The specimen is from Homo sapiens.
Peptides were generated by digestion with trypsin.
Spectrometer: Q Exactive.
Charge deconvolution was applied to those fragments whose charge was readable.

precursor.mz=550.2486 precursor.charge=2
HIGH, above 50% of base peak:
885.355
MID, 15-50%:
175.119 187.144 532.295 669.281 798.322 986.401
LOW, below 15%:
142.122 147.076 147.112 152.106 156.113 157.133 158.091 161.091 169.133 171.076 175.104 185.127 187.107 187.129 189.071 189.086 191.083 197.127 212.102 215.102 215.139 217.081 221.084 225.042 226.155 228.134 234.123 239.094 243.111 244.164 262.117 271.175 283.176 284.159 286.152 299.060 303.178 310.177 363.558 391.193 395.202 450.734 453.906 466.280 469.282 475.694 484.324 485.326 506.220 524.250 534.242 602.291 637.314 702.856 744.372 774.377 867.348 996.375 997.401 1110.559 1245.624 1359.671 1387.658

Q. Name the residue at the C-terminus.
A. Arginine, written R.

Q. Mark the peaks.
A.
175.119: y1 +R
391.193: y3 +TD
506.220: y4 +D
669.281: y5 +Y
798.322: y6 +E
885.355: y7 +S
986.401: y8 +T
215.139: b2 +LT
158.091: y1-17
867.348: y7-18
197.127: b2-18
284.159: b3-18
187.144: a2
161.091: int TS-28
171.076: int TS-18
189.086: int TS
217.081: int SE

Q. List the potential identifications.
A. LTSEYDTDR
Estimated confidence: secure, 99%

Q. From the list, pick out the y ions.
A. y1, y3, y4, y5, y6, y7 and y8.